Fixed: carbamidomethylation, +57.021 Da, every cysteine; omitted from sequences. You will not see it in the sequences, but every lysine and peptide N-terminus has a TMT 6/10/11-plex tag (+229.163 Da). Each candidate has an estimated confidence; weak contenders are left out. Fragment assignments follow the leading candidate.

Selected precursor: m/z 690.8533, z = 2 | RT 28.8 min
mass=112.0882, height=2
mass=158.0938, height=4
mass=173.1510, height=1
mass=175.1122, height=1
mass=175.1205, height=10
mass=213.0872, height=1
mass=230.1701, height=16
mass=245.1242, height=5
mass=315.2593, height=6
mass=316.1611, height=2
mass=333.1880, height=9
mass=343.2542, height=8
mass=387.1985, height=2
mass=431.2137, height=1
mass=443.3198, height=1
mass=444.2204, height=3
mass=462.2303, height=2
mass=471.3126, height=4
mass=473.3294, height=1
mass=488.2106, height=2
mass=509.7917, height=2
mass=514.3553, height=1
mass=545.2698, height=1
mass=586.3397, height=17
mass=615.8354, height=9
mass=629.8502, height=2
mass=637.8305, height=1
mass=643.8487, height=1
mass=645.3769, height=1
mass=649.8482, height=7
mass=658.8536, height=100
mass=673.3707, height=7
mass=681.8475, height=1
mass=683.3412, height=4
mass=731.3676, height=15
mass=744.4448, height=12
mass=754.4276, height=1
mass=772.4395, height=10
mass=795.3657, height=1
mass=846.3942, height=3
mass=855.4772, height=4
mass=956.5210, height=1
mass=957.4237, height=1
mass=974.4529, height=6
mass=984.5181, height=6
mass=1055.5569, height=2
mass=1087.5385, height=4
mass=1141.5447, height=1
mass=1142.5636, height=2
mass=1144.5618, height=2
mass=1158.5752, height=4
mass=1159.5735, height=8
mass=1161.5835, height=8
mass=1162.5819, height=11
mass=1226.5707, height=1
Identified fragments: y1 175.12; y3 333.19; y4 462.23; y7 795.37; b1 343.25; b2 471.31; b3 586.34; b4 673.37; b5 772.44; y1-NH3 158.09; y2-NH3 245.12; y3-NH3 316.16; y4-H2O 444.22; y5-CH4SO 545.27; y7-CH4SO 731.37; y8-CH4SO 846.39; y9-CH4SO 974.45; b5-H2O 754.43; b6-CH4SO 855.48; b7-CH4SO 984.52; b8-CH4SO 1055.56; a1 315.26; a2 443.32; a4 645.38; a5 744.44; parent-CH4SO++ 658.85; parent-H2O++ 681.85; Imm-R-NH3 112.09; tag ion 230.17
Interpretation: LQDSVM[Oxidation]EASR (confidence 99%)
Formula: C53[13C]4H98N15[15N]O21S
Monoisotopic mass: 1379.6918 Da
Precursor mass error: +0.2 ppm
Intensity explained: 76%
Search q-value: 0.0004
From protein: RAD21 homolog (S. pombe) (Rad21, A0A8I6ANZ0)
Position in protein: 455-464
Observed mass: 1379.692 Da

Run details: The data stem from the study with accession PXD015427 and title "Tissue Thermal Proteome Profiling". Organism of origin: Rattus norvegicus. Protease: trypsin. Run on Q Exactive, fragmented with HCD.